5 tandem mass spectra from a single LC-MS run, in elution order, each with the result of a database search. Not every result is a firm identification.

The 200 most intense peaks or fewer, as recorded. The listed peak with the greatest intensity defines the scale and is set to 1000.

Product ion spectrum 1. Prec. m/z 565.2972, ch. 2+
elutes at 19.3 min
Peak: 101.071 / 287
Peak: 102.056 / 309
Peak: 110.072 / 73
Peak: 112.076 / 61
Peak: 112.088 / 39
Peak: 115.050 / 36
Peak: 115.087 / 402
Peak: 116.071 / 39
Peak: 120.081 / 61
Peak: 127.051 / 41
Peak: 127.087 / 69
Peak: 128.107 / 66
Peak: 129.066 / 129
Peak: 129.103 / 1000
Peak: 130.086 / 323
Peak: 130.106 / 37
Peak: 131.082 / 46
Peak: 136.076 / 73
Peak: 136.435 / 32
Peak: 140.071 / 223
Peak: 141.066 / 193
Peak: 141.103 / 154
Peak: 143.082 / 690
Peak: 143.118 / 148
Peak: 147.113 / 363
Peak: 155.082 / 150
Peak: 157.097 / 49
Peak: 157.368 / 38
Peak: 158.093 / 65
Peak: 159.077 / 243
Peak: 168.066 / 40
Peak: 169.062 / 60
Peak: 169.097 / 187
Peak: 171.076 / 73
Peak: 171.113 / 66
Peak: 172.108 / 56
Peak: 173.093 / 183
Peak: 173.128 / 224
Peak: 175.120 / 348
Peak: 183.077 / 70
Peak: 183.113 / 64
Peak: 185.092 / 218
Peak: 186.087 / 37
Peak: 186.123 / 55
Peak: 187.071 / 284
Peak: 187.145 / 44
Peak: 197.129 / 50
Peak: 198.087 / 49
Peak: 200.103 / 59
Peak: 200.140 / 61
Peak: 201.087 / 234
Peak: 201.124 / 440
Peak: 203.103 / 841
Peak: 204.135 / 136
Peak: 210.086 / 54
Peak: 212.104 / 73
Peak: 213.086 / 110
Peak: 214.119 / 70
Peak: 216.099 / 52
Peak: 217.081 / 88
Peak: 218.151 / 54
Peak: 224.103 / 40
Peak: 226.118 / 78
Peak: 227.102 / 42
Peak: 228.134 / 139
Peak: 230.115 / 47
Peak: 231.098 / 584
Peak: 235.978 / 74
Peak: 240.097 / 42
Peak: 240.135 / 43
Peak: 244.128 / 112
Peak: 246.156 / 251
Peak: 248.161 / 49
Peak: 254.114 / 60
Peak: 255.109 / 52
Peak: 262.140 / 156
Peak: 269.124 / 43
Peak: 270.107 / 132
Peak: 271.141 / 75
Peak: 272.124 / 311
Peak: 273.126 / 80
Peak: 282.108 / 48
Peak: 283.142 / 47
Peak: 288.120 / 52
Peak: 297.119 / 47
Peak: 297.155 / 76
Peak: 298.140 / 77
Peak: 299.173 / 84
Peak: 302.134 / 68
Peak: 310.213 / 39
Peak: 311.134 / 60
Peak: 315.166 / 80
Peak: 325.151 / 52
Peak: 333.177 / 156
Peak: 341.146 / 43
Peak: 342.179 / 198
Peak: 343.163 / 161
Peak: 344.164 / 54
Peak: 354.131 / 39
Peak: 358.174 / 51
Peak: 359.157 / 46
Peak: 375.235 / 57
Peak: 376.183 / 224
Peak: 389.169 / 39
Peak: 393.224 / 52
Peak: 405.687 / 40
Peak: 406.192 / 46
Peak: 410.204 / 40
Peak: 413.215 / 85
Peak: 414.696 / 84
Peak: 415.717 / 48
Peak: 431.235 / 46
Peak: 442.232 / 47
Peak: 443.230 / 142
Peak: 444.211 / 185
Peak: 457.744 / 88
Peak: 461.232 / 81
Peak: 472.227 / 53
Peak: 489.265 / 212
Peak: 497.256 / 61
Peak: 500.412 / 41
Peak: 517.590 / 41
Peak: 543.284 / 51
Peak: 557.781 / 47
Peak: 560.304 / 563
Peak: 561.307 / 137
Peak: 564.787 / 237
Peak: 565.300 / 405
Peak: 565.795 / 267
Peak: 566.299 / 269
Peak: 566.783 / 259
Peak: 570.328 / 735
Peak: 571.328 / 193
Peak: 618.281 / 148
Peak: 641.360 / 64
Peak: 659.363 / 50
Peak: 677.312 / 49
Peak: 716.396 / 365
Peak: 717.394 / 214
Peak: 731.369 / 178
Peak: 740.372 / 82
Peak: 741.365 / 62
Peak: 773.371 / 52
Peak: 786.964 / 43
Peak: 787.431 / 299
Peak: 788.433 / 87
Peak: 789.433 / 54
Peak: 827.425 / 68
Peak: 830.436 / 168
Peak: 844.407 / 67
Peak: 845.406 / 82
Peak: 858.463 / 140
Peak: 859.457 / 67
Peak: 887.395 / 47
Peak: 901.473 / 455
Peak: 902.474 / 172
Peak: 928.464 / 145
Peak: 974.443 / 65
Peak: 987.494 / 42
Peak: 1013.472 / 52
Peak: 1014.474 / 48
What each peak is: imm. Q at 101.071 | imm. E at 102.056 | a2 at 115.087 | y1-H2O at 129.103 | y1-NH3 at 130.086 | y1-H2O M+1 at 130.106 | b2 at 143.082 | y1 at 147.113 | internal AAG at 200.103 | internal AGV at 228.134 | a3 at 244.128 | b3-H2O at 254.114 | b3 at 272.124 | b3 M+1 at 273.126 | internal AAGV at 299.173 | y2-H2O at 315.166 | b4-H2O at 325.151 | y2 at 333.177 | b4 at 343.163 | b4 M+1 at 344.164 | y3-H2O at 443.230 | y3-NH3 at 444.211 | y3 at 461.232 | y4-NH3 at 543.284 | y4 at 560.304 | y4 M+1 at 561.307 | parent++ at 565.300 | y5-H2O at 641.360 | y6 at 716.396 | y6 M+1 at 717.394 | y7 at 787.431 | y7 M+1 at 788.433 | y7 M+2 at 789.433 | y8 at 858.463
Putative IDs:
1. AAEAAGVVQE[+57.0215]K (75%)

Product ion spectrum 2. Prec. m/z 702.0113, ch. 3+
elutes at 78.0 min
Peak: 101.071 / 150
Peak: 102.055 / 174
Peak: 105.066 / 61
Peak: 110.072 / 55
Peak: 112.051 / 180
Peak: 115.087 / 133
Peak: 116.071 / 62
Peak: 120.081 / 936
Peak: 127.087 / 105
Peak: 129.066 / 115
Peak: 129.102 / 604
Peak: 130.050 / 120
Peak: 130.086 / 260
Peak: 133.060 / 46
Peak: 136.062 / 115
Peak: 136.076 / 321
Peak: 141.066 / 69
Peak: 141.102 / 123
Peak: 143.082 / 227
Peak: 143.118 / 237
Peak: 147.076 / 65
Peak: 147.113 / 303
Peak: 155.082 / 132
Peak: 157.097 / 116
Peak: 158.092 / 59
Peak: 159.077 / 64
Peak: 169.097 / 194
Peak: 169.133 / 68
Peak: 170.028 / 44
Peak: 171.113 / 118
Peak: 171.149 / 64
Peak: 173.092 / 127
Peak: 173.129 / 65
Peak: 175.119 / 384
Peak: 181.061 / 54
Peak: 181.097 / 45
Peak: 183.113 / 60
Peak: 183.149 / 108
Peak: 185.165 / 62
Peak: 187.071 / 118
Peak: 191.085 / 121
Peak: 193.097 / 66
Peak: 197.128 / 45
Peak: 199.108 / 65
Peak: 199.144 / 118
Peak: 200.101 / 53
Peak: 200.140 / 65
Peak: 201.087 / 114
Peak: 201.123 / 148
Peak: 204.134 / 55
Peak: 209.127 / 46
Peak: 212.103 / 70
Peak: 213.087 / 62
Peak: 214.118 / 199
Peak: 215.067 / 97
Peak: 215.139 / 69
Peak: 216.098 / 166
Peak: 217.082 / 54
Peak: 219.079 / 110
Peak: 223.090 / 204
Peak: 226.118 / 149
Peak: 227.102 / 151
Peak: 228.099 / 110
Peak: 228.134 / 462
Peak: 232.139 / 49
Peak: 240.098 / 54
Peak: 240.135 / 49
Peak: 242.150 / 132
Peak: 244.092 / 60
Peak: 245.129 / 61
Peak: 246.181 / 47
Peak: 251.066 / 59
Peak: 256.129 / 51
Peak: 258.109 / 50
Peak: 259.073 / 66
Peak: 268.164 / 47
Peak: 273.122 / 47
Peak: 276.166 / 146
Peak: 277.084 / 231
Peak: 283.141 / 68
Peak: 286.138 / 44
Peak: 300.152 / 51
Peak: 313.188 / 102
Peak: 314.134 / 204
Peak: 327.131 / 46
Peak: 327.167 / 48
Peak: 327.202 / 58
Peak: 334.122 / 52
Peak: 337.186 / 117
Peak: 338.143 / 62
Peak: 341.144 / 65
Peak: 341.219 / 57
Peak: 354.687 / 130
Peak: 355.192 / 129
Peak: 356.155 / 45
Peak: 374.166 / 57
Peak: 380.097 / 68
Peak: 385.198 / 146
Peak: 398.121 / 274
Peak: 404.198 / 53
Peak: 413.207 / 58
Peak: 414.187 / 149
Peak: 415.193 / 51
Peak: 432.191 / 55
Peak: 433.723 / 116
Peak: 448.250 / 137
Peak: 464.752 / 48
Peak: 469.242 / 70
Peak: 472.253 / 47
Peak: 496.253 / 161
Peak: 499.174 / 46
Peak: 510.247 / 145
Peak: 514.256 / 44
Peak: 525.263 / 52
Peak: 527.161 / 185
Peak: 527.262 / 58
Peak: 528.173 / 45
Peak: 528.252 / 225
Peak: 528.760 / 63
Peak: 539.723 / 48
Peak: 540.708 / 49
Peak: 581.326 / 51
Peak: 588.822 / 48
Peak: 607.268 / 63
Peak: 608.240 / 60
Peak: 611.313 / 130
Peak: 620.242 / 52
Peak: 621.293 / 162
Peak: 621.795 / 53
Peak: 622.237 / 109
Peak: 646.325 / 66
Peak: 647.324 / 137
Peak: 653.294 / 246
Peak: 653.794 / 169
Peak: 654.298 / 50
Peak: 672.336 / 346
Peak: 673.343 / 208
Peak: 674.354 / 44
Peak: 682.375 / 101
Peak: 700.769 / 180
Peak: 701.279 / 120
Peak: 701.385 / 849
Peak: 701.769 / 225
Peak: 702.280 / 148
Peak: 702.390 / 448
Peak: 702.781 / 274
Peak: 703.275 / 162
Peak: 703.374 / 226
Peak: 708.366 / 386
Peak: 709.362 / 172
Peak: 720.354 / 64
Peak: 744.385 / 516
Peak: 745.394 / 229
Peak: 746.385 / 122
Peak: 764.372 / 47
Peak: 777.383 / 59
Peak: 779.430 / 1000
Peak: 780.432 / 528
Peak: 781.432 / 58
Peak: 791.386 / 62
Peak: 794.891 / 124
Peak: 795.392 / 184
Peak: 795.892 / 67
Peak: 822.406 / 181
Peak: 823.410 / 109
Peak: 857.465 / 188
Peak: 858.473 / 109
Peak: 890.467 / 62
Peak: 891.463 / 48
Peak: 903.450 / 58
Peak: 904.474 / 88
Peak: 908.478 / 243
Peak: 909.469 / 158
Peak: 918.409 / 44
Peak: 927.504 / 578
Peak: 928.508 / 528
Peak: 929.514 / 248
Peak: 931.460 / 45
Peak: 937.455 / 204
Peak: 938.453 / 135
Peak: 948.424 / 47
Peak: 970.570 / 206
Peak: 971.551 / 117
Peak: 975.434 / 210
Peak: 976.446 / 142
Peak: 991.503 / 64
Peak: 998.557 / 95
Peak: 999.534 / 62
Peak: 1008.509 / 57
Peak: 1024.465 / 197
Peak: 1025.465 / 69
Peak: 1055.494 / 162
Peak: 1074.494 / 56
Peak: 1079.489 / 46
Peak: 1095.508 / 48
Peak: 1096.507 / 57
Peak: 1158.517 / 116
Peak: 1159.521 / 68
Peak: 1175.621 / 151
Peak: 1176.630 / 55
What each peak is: imm. Q at 101.071 | imm. E at 102.055 | imm. F at 120.081 | imm. Y at 136.076 | y1-NH3 at 158.092 | y1 at 175.119 | b2 at 245.129 | y6++ at 354.687 | y6++ M+1 at 355.192 | y4 at 448.250 | y5 at 611.313 | b6 at 672.336 | b6 M+1 at 673.343 | y6 at 708.366 | y7 at 822.406 | y7 M+1 at 823.410 | b10 at 1008.509 | y9 at 1024.465 | y9 M+1 at 1025.465 | y10 at 1095.508 | y10 M+1 at 1096.507
Putative IDs:
1. FPVAEQPPAAASDNPYSSVR at M+1 (90%)

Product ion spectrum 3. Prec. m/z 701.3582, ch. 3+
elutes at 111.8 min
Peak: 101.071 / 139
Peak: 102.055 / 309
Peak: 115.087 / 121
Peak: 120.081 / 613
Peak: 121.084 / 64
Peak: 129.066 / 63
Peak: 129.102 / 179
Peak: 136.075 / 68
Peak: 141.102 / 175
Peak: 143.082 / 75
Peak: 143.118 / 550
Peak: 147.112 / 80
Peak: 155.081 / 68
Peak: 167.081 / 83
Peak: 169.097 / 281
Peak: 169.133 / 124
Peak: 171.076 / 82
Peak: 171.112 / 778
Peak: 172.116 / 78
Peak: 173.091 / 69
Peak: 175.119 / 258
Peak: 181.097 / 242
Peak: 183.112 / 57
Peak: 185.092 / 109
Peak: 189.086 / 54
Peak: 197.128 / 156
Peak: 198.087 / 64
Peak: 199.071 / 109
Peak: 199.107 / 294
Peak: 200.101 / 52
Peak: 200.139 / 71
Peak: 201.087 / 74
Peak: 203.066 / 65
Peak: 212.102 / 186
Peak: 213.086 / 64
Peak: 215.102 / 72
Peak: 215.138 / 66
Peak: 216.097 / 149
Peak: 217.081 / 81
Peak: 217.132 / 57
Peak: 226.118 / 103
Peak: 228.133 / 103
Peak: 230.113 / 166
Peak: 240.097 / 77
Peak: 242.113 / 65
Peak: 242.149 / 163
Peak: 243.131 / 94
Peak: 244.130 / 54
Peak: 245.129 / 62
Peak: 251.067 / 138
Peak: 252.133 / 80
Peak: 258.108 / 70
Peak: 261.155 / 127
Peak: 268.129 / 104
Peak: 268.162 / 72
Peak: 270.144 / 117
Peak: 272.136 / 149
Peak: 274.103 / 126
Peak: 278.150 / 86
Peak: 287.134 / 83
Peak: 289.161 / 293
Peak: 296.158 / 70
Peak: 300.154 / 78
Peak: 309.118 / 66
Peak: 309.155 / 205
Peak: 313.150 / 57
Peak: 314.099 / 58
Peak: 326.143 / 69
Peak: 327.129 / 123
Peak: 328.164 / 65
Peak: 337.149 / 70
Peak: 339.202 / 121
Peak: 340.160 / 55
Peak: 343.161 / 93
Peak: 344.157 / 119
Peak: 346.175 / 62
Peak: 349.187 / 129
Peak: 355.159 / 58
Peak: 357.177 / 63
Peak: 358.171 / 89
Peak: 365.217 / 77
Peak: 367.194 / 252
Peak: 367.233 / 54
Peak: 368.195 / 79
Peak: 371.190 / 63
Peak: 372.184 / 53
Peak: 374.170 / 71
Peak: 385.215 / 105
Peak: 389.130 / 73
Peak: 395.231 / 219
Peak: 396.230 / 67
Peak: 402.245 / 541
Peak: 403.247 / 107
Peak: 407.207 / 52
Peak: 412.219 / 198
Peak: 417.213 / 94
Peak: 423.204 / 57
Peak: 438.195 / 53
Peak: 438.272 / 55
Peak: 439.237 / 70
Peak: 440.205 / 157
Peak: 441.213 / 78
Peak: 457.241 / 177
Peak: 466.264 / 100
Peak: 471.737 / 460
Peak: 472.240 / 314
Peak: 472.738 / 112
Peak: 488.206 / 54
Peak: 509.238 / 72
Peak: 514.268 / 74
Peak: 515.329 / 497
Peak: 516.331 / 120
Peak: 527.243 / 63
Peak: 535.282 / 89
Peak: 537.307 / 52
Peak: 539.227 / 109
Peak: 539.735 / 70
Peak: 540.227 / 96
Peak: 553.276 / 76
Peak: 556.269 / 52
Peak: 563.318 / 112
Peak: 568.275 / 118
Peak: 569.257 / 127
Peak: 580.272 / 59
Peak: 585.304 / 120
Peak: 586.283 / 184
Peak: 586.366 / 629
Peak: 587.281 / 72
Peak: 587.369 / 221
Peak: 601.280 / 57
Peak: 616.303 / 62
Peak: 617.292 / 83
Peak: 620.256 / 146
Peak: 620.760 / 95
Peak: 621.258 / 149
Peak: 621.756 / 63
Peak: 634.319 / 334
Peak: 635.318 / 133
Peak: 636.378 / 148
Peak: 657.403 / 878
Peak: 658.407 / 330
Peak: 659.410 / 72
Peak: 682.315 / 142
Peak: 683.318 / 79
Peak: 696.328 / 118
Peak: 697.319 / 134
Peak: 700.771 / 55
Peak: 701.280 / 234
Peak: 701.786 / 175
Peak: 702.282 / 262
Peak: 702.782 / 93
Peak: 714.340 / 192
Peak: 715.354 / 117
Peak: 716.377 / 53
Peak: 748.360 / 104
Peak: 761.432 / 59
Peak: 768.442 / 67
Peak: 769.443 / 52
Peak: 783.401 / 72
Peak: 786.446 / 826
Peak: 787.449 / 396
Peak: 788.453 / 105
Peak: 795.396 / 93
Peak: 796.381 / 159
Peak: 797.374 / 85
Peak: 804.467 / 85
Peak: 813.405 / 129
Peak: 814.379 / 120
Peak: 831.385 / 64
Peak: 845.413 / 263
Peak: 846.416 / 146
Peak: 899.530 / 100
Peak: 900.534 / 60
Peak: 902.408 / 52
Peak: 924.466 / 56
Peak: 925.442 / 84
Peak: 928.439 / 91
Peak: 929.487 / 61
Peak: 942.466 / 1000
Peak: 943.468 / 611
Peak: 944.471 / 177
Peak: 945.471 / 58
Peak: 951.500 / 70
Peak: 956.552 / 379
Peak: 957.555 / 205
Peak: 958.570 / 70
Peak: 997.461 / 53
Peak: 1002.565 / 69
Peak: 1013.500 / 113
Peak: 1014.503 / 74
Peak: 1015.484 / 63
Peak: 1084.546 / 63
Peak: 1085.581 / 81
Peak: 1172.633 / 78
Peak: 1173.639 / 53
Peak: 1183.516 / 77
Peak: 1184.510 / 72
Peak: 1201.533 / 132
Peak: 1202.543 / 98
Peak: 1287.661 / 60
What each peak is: a1 at 101.071 | imm. E at 102.055 | y1 at 175.119 | b2-H2O at 212.102 | b2-NH3 at 213.086 | b2 at 230.113 | y2-NH3 at 272.136 | internal SEG at 274.103 | y2 at 289.161 | internal EGL at 300.154 | b3-H2O at 326.143 | b3-NH3 at 327.129 | internal QVD at 343.161 | b3 at 344.157 | internal NIE at 357.177 | internal IEQ at 371.190 | y3-NH3 at 385.215 | internal DSEG at 389.130 | y3 at 402.245 | y3 M+1 at 403.247 | b4 at 457.241 | y4 at 515.329 | y4 M+1 at 516.331 | b5-H2O at 568.275 | b5-NH3 at 569.257 | b5 at 586.283 | y5 at 586.366 | b5 M+1 at 587.281 | y5 M+1 at 587.369 | y6 at 657.403 | y6 M+1 at 658.407 | y6 M+2 at 659.410 | b6-H2O at 696.328 | b6-NH3 at 697.319 | b6 at 714.340 | y7-H2O at 768.442 | y7-H2O M+1 at 769.443 | y7 at 786.446 | y7 M+1 at 787.449 | y7 M+2 at 788.453 | b7-H2O at 795.396 | b7-NH3 at 796.381 | b7 at 813.405 | y8 at 899.530 | y8 M+1 at 900.534 | b8 at 928.439 | y9 at 956.552 | y9 M+1 at 957.555 | b9-H2O at 997.461 | y11 at 1172.633 | y11 M+1 at 1173.639 | b11-H2O at 1183.516 | b11-H2O M+1 at 1184.510 | b11 at 1201.533 | b11 M+1 at 1202.543 | y12 at 1287.661
Putative IDs:
1. QTNIEQVDSEGLEAAILNR at M+2 (99%)

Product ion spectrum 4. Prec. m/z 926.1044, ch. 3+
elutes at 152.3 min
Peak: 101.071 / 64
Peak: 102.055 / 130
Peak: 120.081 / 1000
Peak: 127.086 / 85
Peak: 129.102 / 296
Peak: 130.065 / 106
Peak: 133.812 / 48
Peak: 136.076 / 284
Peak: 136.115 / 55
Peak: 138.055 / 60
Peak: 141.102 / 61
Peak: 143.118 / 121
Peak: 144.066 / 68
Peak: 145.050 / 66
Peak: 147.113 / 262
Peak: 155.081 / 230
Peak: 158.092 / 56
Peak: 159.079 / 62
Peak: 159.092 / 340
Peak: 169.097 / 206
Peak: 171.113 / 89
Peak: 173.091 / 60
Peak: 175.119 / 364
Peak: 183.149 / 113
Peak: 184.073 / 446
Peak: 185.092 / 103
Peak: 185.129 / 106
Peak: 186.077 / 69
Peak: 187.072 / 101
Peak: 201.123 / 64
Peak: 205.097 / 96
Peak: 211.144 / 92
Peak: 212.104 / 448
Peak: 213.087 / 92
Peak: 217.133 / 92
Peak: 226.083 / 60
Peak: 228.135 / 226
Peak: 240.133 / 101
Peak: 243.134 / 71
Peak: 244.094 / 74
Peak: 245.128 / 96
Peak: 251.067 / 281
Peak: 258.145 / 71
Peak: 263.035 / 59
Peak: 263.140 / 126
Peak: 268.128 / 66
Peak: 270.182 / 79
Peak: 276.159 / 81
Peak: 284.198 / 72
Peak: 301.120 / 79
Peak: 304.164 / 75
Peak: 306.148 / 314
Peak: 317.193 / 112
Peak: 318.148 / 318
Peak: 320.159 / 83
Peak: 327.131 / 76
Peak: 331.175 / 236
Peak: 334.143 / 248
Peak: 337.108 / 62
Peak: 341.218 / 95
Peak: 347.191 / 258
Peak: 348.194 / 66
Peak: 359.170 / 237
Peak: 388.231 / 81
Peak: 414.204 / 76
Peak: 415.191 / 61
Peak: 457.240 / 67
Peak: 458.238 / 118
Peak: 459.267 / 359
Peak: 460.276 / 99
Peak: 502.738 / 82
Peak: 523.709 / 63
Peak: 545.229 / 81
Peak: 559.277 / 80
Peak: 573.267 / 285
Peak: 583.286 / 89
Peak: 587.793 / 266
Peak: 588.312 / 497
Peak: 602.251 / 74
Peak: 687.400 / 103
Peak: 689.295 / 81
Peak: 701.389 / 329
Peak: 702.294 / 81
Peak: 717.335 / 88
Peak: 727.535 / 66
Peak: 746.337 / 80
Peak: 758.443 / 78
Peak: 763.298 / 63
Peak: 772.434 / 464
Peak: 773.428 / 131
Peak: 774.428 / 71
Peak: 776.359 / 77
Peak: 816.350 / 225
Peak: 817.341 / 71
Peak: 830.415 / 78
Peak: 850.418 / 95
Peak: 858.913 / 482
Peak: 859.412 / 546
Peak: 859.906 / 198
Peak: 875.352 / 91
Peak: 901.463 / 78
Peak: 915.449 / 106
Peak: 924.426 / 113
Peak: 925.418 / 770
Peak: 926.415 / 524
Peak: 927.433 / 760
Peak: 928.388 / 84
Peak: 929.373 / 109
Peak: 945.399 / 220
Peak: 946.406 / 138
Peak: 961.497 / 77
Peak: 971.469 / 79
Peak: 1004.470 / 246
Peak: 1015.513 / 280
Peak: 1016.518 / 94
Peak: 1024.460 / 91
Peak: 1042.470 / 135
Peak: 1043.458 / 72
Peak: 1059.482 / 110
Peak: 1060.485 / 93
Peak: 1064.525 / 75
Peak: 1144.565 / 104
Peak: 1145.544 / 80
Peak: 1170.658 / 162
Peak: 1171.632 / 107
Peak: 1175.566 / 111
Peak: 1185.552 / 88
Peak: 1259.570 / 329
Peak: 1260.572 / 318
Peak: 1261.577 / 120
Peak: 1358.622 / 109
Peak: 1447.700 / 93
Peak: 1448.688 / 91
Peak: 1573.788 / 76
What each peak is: imm. E at 102.055 | imm. F at 120.081 | y1-NH3 at 158.092 | imm. W at 159.092 | y1 at 175.119 | internal PGG at 212.104 | internal GFV at 304.164 | y3 at 317.193 | b3 at 327.131 | internal PGGF at 359.170 | y4 at 388.231 | internal SWAL at 458.238 | y5 at 459.267 | b5 at 545.229 | internal PGGFVD at 573.267 | y6 at 588.312 | b6 at 602.251 | b7 at 689.295 | y7 at 701.389 | y8 at 772.434 | y17++ at 858.913 | y17++ M+1 at 859.412 | b8 at 875.352 | y9 at 901.463 | y18++ at 915.449 | b9-H2O at 928.388 | b9-NH3 at 929.373 | y10 at 1015.513 | y10 M+1 at 1016.518 | b10-NH3 at 1042.470 | b10 at 1059.482 | b10 M+1 at 1060.485 | y11 at 1144.565 | y12 at 1259.570 | y12 M+1 at 1260.572 | y12 M+2 at 1261.577
Putative IDs:
1. NDPFAGSWALPGGFVDENEALEAAAAR at M+1 (99%)

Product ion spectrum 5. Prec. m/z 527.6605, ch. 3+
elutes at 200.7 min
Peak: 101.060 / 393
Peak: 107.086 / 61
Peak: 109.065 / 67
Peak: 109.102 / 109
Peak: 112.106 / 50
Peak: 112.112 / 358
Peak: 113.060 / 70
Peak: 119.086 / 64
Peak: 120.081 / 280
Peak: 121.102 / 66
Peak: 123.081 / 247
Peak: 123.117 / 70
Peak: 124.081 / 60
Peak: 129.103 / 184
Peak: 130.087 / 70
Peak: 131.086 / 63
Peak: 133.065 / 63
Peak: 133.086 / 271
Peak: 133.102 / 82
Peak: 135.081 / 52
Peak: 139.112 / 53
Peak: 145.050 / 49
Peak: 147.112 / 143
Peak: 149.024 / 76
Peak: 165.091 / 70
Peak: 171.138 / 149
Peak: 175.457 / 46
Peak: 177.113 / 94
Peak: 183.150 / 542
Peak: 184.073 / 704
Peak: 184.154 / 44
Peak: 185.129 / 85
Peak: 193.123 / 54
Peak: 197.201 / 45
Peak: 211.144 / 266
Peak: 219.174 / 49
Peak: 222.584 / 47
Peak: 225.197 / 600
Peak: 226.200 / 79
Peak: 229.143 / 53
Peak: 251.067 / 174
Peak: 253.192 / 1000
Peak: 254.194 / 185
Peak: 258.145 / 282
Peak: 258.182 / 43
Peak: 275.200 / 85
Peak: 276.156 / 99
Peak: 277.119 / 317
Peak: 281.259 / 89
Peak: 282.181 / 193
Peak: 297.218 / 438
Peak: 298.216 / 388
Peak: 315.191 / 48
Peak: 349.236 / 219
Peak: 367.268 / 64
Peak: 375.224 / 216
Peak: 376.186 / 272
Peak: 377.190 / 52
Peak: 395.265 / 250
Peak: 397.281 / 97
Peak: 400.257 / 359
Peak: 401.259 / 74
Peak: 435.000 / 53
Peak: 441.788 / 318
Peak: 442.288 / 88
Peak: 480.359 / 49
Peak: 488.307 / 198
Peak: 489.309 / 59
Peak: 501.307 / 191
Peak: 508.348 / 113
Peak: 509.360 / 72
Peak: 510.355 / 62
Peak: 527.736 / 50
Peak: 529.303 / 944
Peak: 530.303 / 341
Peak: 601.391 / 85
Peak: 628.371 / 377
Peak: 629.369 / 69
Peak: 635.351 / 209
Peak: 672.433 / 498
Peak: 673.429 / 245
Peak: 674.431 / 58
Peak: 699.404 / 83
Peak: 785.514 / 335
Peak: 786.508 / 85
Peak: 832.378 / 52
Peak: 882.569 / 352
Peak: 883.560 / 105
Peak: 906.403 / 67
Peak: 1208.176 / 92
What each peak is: a1 at 112.112 | imm. F at 120.081 | y1-H2O at 129.103 | y1-NH3 at 130.087 | y1 at 147.112 | internal PL-CO at 183.150 | internal PL-CO M+1 at 184.154 | internal LA at 185.129 | internal PL at 211.144 | a2 at 225.197 | a2 M+1 at 226.200 | b2 at 253.192 | b2 M+1 at 254.194 | y2-H2O at 258.145 | y2 at 276.156 | internal FE at 277.119 | internal APL at 282.181 | y3 at 375.224 | internal FEV at 376.186 | internal FEV M+1 at 377.190 | internal PLAL at 395.265 | internal ALLV at 397.281 | b3 at 400.257 | b3 M+1 at 401.259 | y8++ at 441.788 | y8++ M+1 at 442.288 | y4 at 488.307 | y4 M+1 at 489.309 | a4 at 501.307 | internal PLALL at 508.348 | b4 at 529.303 | b4 M+1 at 530.303 | y5 at 601.391 | b5 at 628.371 | b5 M+1 at 629.369 | y6 at 672.433 | b6 at 699.404 | y7 at 785.514 | y8 at 882.569
Putative IDs:
1. [+26.0157]-LLFEVAPLALLVEK (90%)

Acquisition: Species sampled: Chlorella vulgaris. Pellets bead-homogenised in TRIS/NaCl/TCEP buffer with CHAPS rinse; acetone precipitation, TCEP reduction, iodoacetamide alkylation, trypsin digestion, C18 stage-tip desalting; nano-LC reversed-phase C18 245 min gradient on Q Exactive, DDA Top10 HCD, label-free. Sample details: material: whole cells; treatment: spark discharge; extract: pellet; time: directly processed. The protease here was trypsin. MS instrument: Q Exactive | fragmentation: HCD.